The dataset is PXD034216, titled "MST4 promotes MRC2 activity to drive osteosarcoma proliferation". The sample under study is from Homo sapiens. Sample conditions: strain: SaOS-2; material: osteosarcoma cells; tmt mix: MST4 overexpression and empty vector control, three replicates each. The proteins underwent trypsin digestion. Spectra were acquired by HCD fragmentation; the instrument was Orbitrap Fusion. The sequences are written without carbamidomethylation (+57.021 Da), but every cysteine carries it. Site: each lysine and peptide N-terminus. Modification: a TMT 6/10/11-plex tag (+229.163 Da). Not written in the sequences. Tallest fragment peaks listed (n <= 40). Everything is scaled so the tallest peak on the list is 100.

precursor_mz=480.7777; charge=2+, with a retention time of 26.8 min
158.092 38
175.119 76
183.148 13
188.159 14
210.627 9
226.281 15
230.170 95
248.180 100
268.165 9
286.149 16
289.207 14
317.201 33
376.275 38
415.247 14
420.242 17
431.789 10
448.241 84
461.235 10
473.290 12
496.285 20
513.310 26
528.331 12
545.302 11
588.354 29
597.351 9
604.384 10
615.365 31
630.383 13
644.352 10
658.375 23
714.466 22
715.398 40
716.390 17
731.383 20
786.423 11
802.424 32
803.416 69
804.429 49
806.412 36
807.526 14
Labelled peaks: y1-NH3 = 158.09; y1 = 175.12; intact tag = 230.17; int(PLG) = 268.17; y3-NH3 = 286.15; a1 = 289.21; b1 = 317.20; a2 = 420.24; b2 = 448.24; y5-NH3 = 496.29; y5 = 513.31; a4 = 630.38; y6 = 644.35; b4 = 658.38; b5 = 715.40
Ranking:
1. SMPLGAR (0.99)
Modifications: only the fixed ones
Formula: C38[13C]4H74N11[15N]O11S
Mass error: -1.7 ppm
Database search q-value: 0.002
Precursor neutral mass: 959.541 Da